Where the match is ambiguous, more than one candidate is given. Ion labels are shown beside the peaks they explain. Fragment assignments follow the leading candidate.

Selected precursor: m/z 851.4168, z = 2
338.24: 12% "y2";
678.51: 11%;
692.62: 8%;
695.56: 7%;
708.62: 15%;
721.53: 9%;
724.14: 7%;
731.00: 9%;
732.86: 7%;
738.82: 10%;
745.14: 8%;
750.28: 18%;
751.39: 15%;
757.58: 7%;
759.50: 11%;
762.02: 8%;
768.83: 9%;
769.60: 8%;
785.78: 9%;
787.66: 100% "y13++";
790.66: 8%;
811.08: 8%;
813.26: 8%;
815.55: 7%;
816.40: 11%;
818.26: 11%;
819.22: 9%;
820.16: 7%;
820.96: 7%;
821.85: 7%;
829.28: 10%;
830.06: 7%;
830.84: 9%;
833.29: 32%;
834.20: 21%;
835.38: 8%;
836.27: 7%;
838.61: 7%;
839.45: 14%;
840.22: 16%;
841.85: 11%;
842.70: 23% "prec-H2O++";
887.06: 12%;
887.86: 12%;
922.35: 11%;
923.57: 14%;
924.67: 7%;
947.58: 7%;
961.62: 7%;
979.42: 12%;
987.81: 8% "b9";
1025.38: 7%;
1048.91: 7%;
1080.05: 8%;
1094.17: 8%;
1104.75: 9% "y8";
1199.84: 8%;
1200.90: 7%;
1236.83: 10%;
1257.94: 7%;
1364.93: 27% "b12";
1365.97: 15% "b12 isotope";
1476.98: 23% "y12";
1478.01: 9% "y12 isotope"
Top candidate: KPPGFAFIEFDDYR (90%)
Modified residues: none
Formula: C82H112N18O22
Explained intensity: 29%
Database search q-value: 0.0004
Residues the ladder does not order: P3-A6, F7-E9, F10-D12, Y13-R14

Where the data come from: The specimen is from Selaginella moellendorffii. Sample details: run type: fraction series; material: green tissue; extract: native protein extract, size exclusion chromatography; fraction: SEC fraction 05. enzyme=trypsin. Instrument | Orbitrap Fusion Lumos. Fragment masses are of low resolution, good to about 0.5 m/z.